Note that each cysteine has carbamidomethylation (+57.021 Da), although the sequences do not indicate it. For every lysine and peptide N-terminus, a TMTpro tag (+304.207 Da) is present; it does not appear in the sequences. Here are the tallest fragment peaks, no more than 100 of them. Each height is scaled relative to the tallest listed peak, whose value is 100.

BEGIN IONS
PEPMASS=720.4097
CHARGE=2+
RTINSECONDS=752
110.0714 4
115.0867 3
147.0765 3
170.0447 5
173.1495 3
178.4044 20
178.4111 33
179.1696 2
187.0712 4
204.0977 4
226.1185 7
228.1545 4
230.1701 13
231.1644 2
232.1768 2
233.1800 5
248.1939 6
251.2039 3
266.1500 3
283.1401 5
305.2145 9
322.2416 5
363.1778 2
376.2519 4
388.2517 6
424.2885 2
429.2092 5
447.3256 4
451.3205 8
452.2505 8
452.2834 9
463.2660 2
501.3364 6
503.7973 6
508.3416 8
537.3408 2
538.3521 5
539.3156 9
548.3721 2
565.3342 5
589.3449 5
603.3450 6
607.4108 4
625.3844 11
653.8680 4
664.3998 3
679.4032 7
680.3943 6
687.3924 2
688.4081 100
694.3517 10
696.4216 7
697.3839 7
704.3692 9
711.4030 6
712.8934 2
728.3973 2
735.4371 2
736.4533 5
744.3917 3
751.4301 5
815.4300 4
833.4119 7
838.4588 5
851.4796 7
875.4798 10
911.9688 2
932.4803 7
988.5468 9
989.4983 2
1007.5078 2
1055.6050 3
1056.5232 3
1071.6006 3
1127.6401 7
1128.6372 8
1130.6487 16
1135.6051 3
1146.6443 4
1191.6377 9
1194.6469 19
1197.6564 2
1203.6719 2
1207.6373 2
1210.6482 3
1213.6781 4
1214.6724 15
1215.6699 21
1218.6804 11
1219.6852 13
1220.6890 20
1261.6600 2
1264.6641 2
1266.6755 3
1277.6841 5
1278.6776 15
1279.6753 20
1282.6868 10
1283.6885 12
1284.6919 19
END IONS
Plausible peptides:
- FHDEVGK	90%
PTMs: only the fixed ones
Calculated mass: 1438.8066 Da
Backbone bonds with an ion: 6 of 6
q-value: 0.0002
Protein: ADP-ribosylation factor-binding protein GGA1 (GGA1, Q9UJY5)
Organism: Homo sapiens
Measured neutral mass: 1438.805 Da
Order not fixed by the main ion series: none
Fragment matches: 305.2145 (cleaved tag), 704.3692 (b3+), 452.2834 (b1+), 988.5468 (y6+), 451.3205 (y1+), 508.3416 (y2+), 833.4119 (b4+), 851.4796 (y5+), 932.4803 (b5+), 711.4030 (prec-H2O++), 736.4533 (y4+), 589.3449 (b2+), 607.4108 (y3+), 110.0714 (immonium H), 424.2885 (a1+), 989.4983 (b6+)

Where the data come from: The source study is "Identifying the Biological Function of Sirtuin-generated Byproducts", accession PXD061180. The biological material was derived from Homo sapiens. Digestion of the proteins employed trypsin. Acquisition details: instrument Orbitrap Fusion Lumos, fragmentation HCD.